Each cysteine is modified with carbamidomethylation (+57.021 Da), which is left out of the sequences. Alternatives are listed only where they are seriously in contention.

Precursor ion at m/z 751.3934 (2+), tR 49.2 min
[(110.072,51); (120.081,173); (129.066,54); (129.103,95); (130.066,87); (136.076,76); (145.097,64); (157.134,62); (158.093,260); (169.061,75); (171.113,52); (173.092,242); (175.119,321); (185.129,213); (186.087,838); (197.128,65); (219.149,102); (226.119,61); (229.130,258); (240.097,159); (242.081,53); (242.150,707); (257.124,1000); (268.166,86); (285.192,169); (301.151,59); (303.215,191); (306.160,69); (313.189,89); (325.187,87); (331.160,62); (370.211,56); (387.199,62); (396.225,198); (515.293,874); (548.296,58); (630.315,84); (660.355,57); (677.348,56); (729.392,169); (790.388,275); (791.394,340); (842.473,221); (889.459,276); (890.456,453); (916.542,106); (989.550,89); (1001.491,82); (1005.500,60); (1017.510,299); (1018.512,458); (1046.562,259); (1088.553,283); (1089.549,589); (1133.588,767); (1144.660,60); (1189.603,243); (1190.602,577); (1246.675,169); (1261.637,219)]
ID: AGLATAQVNQELMR (probable); alternatively AGIATAQVNQELMR (outside chance)
Mods: none | Elemental formula: C62H108N20O21S | Precursor mass error: +0.3 ppm | Order taken from the database: A1-G2, N9-L12
Fragment assignments (first sequence):
175.119  y1+
306.160  y2+
790.388  y6+
889.459  y7+
1017.510  y8+
1088.553  y9+
1189.603  y10+
129.066  b2+
242.150  b3+
313.189  b4+
158.093  y1-NH3+
396.225  b5-H2O+
285.192  a4+
301.151  int. TAQ

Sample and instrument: Origin (species): Microbacterium sp. Experimental condition: strain: HG3. Peptides were generated by digestion with trypsin. Mass spectrometer: Q Exactive HF.